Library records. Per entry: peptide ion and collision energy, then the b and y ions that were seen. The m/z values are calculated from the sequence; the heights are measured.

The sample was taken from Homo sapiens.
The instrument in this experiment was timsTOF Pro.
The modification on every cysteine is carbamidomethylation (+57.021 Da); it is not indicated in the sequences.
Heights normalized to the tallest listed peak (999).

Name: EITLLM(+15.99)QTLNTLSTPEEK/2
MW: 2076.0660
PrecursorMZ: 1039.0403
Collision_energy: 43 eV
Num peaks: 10
457.266 774 b4
502.251 999 y4
570.350 189 b5
603.298 486 y5
690.330 549 y6
717.385 657 b6
845.444 99 b7
904.462 657 y8
1059.575 441 b9
1131.589 711 y10

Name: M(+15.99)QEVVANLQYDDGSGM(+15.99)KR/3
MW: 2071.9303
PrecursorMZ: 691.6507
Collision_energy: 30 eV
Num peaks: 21
276.101 999 b2
405.144 277 b3
441.193 817 y8++
504.212 605 b4
507.271 510 y4
594.303 481 y5
603.281 744 b5
651.324 66 y6
674.318 489 b6
700.317 452 y12++
735.836 489 y13++
766.351 569 y7
785.370 554 y14++
788.361 802 b7
881.378 642 y8
899.425 211 y16++
901.445 423 b8
963.455 547 y17++
1029.503 489 b9
1044.442 452 y9
1422.621 357 b12

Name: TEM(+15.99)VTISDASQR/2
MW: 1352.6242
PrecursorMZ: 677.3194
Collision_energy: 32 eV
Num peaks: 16
231.098 451 b2
378.133 597 b3
390.210 551 y3
461.247 308 y4
477.201 180 b4
576.274 335 y5
578.249 262 b5
663.306 999 y6
691.333 274 b6
776.390 244 y7
778.365 402 b7
877.437 454 y8
893.392 158 b8
976.506 350 y9
1123.541 378 y10
1179.520 177 b11